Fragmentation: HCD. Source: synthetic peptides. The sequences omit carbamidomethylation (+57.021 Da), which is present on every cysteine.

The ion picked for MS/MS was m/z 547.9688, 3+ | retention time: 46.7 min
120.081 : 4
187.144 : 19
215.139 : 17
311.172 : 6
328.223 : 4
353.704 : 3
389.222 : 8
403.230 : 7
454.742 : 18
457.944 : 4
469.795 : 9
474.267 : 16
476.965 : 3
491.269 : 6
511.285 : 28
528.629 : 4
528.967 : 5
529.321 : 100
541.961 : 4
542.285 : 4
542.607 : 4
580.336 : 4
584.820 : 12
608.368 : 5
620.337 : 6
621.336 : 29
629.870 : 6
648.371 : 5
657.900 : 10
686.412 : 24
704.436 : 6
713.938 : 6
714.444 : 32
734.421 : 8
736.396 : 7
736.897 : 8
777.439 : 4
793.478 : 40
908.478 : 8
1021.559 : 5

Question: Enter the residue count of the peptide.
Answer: 14 residues.

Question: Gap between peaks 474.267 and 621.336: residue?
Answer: That is a gap of 147.069, so it matches phenylalanine (F) (residue mass 147.068).

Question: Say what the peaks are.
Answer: y3 +LDR at 403.230; y4 +A at 474.267; y5 +F at 621.336; y5++ at 311.172; y6 +L at 734.421; y12++ at 736.396; y12+++ at 491.269; b6++ at 353.704; b7 +A at 777.439; b7++ at 389.222; b8 +M at 908.478; b8++ at 454.742; b9 +L at 1021.559; b9++ at 511.285; b10++ +F at 584.820; b11++ +A at 620.337; parent-H2O+++ at 541.961; F immonium at 120.081; y12++ iso1 at 736.897

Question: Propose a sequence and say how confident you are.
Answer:
- GIHRLEAMLFALDR - 99%